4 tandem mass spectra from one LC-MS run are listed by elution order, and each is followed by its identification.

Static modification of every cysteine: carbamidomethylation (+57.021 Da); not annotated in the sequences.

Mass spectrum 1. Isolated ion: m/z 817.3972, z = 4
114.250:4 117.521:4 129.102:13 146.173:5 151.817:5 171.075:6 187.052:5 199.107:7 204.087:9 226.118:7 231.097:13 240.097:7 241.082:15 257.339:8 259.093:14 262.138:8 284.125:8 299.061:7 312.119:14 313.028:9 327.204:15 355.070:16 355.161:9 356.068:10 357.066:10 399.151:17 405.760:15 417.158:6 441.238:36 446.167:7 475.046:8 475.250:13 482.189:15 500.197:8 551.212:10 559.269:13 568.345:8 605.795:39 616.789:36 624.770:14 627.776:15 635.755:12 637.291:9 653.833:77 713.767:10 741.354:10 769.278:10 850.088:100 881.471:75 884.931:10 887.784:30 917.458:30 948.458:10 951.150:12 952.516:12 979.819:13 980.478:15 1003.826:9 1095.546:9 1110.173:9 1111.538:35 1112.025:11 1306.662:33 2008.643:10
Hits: {"EEASTSLPTKPTQGASSASEPQEAPPKPAEDK via the M+1 peak": "90%"}
Peak assignments: y25^3 (850.088), y12^2 (653.833), y8 (881.471), y8^2 (441.238), y22^2 (1111.538), y12 (1306.662), y26^3 (887.784), b4-18 (399.151), internal PTK (327.204), b20^2 (980.478), b2-18 (241.082), b3-18 (312.119), b2 (259.093), y1-18 (129.102), a2 (231.097), y5 (559.269), y9 (952.516), y19^2 (948.458), y22^3 (741.354), internal EPQ (355.161), b5-18 (500.197), y2 (262.138), internal PT (199.107), internal PQ (226.118), b4 (417.158)

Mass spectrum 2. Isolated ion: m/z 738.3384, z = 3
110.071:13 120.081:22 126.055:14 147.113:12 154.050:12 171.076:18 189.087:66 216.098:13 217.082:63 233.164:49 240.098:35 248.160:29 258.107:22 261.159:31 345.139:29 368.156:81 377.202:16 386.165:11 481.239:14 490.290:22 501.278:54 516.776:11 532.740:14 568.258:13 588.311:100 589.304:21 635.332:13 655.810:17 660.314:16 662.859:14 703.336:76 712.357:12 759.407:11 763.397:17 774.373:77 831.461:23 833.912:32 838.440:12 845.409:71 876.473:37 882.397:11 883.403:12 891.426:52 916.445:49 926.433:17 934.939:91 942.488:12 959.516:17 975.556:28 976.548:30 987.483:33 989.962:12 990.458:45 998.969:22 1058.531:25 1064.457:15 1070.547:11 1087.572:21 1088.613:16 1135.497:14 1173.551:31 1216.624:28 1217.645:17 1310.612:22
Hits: {"SEQSN[+0.9840]GSVLHDAAAAADSPAGTR": "99%"}
Peak assignments: y6 (588.311), y20^2 (934.939), y8 (774.373), y7 (703.336), y9 (845.409), a2 (189.087), b2 (217.082), y5 (501.278), y19^2 (891.426), y10 (916.445), y21-17^2 (990.458), internal EQ-18 (240.098), y11 (987.483), y18^2 (833.912), y13 (1173.551), b3 (345.139), y12 (1058.531), y14 (1310.612), internal EQ (258.107), y21^2 (998.969), y14^2 (655.810), y20-17^2 (926.433), internal QS (216.098), imm. H (110.071), y15^2 (712.357), y21-18^2 (989.962)

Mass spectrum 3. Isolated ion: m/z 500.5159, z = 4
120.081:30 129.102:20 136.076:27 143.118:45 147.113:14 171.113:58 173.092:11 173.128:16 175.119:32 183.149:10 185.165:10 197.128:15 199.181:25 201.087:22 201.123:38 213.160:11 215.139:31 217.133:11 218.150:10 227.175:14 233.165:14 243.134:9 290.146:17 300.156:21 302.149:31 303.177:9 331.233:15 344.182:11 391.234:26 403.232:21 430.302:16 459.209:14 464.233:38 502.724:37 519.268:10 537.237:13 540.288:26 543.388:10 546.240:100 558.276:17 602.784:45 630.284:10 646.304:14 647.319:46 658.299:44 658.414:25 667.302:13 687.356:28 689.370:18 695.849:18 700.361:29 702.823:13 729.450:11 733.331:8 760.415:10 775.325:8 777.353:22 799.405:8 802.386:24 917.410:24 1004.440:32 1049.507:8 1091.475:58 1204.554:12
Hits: {"[+42.0106]-AILRVAELSSDDFHLDR": "90%"}
Peak assignments: y9^2 (546.240), internal VA (171.113), y9 (1091.475), y10^2 (602.784), internal VA-28 (143.118), y11-18^2 (658.299), internal LS (201.123), y8^2 (502.724), y8 (1004.440), y1 (175.119), internal EL-28 (215.139), imm. F (120.081), y5 (687.356), y4 (540.288), internal IL-28 (199.181), y7 (917.410), y6 (802.386), internal AE (201.087), internal VAE (300.156), y3 (403.232), y2 (290.146), internal LS-28 (173.128), internal IL (227.175), y7^2 (459.209), y9-18^2 (537.237), y11^2 (667.302), y12^2 (702.823), y10 (1204.554), y5^2 (344.182), internal AE-28 (173.092), internal EL (243.134)

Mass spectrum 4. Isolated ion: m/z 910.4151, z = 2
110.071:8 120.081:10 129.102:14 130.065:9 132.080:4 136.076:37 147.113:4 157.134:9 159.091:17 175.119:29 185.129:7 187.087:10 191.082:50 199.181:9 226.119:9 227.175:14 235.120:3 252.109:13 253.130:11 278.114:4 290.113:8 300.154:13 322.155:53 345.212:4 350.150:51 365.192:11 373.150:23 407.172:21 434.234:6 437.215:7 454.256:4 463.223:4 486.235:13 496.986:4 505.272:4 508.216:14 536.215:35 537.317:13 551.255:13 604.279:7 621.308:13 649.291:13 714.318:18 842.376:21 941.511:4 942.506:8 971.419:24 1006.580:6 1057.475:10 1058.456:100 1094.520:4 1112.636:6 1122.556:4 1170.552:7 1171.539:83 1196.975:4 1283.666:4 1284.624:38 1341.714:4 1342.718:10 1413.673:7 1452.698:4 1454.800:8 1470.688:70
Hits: {"YWGEIISQ[+0.9840]QYNFDR": "98%"}
Peak assignments: y8 (1058.456), y9 (1171.539), y12 (1470.688), a2 (322.155), b2 (350.150), y10 (1284.624), imm. Y (136.076), b4 (536.215), y1 (175.119), y7 (971.419), internal WGE (373.150), b3 (407.172), y6 (842.376), y5 (714.318), imm. W (159.091), internal II (227.175), a4 (508.216), internal WGEI (486.235), y4 (551.255), internal GEI (300.154), imm. F (120.081), internal II-28 (199.181), y3 (437.215), y11 (1413.673), internal YN (278.114)

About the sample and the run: organism=Homo sapiens. The peptides come from proteins digested with trypsin. Ions fragmented via HCD.